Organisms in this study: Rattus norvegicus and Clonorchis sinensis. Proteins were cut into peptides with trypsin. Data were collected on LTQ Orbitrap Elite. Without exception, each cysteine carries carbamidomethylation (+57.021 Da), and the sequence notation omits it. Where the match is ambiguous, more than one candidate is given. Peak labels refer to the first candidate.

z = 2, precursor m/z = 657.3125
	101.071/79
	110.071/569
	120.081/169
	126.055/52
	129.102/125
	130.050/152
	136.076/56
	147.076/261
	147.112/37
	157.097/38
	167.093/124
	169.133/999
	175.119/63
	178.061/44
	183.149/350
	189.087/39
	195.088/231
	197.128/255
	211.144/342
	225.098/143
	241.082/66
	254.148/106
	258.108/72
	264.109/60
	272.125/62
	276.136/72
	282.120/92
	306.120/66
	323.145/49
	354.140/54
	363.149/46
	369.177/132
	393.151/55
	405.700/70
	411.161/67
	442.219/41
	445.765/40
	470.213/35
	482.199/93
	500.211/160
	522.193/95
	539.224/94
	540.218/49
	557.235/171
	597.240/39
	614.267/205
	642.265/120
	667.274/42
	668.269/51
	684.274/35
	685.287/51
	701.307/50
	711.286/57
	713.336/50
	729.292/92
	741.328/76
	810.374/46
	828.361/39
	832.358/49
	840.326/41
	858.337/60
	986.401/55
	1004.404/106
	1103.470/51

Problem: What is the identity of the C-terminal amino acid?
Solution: Glutamine, symbol Q.

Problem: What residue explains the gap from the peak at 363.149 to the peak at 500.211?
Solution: The gap equals 137.062 and corresponds to histidine (H), which has a residue mass of 137.059.

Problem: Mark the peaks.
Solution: y(1) +Q 147.076, y(3) +SE 363.149, y(4) +H 500.211, y(5) +G 557.235, y(6) +Q 685.287, y(7) +F 832.358, y(9) +GD 1004.404, y(10) +V 1103.470, b(2) +LP 211.144, y(1)-NH3 130.050, y(2)-H2O 258.108, y(4)-H2O 482.199, y(5)-H2O 539.224, y(6)-H2O 667.274, y(6)-NH3 668.269, y(9)-H2O 986.401, a(2) 183.149, int PVG 254.148, int GHS-H2O 264.109, int VGD 272.125, int GHS 282.120, int QGH 323.145, int HSE 354.140, int PVGD 369.177, int GHSE 411.161, int FQGH 470.213, immonium Q 101.071, immonium H 110.071, immonium F 120.081

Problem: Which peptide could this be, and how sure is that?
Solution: LPVGDFQGHSEQ
P(correct): 0.99
Other possibilities: none found

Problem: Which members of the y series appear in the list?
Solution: y1, y3, y4, y5, y6, y7, y9 and y10.

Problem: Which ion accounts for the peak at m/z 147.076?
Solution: The identity of the m/z 147.076 peak is y(1): the last residue (Q), charge 1+.

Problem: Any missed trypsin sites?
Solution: No missed sites.